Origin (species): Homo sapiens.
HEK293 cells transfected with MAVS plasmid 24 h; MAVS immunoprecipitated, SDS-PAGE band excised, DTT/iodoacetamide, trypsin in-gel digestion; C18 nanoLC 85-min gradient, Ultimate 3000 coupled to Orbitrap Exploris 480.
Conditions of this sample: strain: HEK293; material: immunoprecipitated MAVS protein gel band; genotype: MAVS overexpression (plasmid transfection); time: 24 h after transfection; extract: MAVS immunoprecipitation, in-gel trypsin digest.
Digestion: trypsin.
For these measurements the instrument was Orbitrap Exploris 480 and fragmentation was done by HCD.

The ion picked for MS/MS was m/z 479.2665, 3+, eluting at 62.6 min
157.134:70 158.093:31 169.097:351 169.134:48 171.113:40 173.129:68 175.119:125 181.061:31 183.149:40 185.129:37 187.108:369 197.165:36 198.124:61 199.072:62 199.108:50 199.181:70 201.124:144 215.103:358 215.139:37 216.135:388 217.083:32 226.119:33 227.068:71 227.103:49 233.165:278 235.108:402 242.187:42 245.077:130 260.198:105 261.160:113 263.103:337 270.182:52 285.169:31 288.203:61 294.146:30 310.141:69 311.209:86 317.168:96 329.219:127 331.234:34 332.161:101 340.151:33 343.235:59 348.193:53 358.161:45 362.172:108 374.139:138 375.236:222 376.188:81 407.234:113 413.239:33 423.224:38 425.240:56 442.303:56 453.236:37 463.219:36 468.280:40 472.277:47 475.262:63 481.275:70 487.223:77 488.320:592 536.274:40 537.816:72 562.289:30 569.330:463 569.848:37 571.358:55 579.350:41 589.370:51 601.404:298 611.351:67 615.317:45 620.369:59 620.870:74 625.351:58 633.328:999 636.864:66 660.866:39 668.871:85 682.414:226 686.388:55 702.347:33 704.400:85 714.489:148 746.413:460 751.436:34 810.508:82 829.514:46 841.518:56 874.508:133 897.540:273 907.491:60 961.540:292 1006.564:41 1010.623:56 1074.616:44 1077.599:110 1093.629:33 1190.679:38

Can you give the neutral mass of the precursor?
1434.778 Da = 3 × (m/z − 1.00728).

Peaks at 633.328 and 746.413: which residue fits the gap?
Here the gap is 113.085, a match for leucine or isoleucine (L/I) with its residue mass of 113.084.

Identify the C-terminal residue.
That is lysine (K).

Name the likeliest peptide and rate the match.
{"VDFLSKLPEM(+15.99)LK": "near certain"}

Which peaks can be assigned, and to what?
y5 633.328
y5-CH4SO 569.330
y6 746.413
a2 187.108
b2 215.103
y8 961.540
y8-CH4SO 897.540
y6-CH4SO 682.414
int(PEM(+15.99)) 374.139
y7 874.508
int(LSK) 329.219
y3 407.234
b3 362.172
y2 260.198
y5^2 317.168
int(LSK-H2O) 311.209
y7-CH4SO 810.508
int(DFL) 376.188
int(LPEM(+15.99)) 487.223
y9^2 537.816
y8^2 481.275
y10^2 611.351
y3-CH4SO 343.235
y9-CH4SO 1010.623
int(LSKL) 442.303
int(FLS) 348.193
y4-CH4SO 472.277
y5-H2O 615.317
y9 1074.616
y2-H2O 242.187
y10-CH4SO^2 579.350
int(KLPE) 468.280
y4 536.274
int(DFLS) 463.219
y5-CH4SO^2 285.169
b5 562.289

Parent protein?
Glutathione S-transferase class-mu 26 kDa isozyme (P08515, Schistosoma japonicum), residues 120 to 131.